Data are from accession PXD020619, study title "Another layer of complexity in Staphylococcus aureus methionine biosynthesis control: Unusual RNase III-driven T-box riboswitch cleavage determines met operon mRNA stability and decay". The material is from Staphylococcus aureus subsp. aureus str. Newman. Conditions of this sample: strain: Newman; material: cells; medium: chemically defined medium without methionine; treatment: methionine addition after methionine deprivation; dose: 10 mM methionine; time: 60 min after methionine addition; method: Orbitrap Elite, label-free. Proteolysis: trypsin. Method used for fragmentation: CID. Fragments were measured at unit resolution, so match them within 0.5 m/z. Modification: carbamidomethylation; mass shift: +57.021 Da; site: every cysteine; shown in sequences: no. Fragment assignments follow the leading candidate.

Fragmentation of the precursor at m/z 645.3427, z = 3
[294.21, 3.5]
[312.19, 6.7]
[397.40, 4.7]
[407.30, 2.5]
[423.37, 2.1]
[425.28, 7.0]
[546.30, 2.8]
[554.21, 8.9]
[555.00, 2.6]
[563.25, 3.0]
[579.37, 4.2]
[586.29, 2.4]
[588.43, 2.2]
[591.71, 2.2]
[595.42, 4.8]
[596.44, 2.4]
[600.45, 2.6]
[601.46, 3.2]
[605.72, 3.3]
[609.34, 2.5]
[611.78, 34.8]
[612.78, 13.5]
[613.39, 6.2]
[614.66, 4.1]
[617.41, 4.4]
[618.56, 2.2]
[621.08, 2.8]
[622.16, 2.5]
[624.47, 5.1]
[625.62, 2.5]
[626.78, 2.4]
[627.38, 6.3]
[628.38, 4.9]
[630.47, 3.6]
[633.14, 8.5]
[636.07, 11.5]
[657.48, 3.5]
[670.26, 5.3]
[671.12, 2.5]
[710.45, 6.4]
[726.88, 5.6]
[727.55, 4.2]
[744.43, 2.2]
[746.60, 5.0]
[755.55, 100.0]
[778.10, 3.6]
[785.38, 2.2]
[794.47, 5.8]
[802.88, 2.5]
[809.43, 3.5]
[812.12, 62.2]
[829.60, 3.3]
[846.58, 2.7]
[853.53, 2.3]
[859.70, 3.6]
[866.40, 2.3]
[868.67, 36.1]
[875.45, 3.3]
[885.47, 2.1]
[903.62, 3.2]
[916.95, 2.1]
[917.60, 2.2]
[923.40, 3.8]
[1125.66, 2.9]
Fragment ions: {"423.37": "y_3", "586.29": "y_4", "657.48": "y_5", "794.47": "y_6", "923.40": "y_7", "1125.66": "y_8", "563.25": "y_8 2+", "726.88": "y_11 2+", "755.55": "y_12 2+", "812.12": "y_13 2+", "868.67": "y_14 2+", "611.78": "y_15 3+", "312.19": "b_3", "425.28": "b_4", "595.42": "b_6", "710.45": "b_7", "809.43": "b_8", "554.21": "y_8-H2O 2+", "407.30": "b_4-H2O", "596.44": "b_6 isotope"}
Possible sequences:
  TPILGLDVW[Oxidation]EHAYYLK, probability 0.90
Chemical formula: C93H136N20O25; Matched intensity: 64%; Bonds covered: 13 of 15; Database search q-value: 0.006; Species: Staphylococcus aureus